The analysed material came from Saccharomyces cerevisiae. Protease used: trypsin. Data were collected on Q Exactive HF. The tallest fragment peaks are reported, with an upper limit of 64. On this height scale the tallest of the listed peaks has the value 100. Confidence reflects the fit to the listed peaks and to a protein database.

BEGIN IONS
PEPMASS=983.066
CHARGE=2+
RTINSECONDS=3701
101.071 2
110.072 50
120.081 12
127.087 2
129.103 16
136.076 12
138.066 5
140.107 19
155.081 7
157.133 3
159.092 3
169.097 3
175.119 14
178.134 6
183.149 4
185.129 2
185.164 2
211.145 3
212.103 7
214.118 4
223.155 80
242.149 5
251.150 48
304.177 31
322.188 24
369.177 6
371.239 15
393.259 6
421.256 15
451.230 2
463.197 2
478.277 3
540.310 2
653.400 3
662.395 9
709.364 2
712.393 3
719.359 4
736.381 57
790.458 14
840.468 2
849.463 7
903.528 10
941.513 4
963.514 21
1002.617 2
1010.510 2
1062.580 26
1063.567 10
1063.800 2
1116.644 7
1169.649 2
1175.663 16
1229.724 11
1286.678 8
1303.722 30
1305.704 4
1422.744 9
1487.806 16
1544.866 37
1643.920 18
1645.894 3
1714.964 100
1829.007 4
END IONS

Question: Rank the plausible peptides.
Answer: HIAVGK[+56.0262]QIVNIPSFMVR
Confidence in the match: 0.90

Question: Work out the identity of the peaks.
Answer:
101.071	Q immonium
110.072	H immonium
120.081	F immonium
157.133	internal IA-CO
175.119	y_1
183.149	internal IP-CO
185.129	internal IA
211.145	internal IP
214.118	internal VN
223.155	a_2
242.149	internal GK[+56.0262]
251.150	b_2
304.177	b_3-H2O
322.188	b_3
393.259	a_4
421.256	b_4
478.277	b_5
662.395	b_6
719.359	y_6-NH3
736.381	y_6
790.458	b_7
849.463	y_7
903.528	b_8
963.514	y_8
1002.617	b_9
1062.580	y_9
1116.644	b_10
1175.663	y_10
1229.724	b_11
1286.678	y_11-NH3
1303.722	y_11
1544.866	y_13
1643.920	y_14
1714.964	y_15

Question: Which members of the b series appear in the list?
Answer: b2, b3, b4, b5, b6, b7, b8, b9, b10 and b11.